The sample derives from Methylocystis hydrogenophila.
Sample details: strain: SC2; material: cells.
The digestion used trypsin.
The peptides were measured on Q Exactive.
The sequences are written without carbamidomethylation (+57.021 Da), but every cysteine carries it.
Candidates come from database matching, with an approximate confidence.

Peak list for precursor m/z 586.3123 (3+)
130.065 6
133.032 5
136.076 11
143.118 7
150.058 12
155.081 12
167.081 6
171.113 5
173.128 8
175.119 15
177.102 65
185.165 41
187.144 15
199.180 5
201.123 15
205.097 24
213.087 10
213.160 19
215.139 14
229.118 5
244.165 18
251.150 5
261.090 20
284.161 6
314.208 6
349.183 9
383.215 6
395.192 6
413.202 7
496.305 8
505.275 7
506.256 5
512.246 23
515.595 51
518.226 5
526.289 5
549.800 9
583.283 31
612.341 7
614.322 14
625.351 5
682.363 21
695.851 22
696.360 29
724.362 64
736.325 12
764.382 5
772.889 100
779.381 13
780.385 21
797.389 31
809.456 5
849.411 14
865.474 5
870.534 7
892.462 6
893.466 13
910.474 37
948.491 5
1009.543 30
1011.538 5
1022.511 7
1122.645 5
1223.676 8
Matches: {"GFETVTIVLDGELAHR": "99%"}
PTMs: none | Monoisotopic mass: 1755.9155 Da | Precursor mass error: -0.3 ppm | Backbone bonds with an ion: 9 of 15 | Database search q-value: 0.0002 | Stretches of unproven order: G1-F2, E3-V5, T6-I7, G11-E12, A14-H15
Labelled peaks:
175.12,y1
177.10,a2
205.10,b2
314.21,internal VTI
383.22,y3
496.31,y4
505.28,y9^2
612.34,y11^2
682.36,y6
779.38,y7-18
797.39,y7
892.46,y8-18
910.47,y8
1009.54,y9
1223.68,y11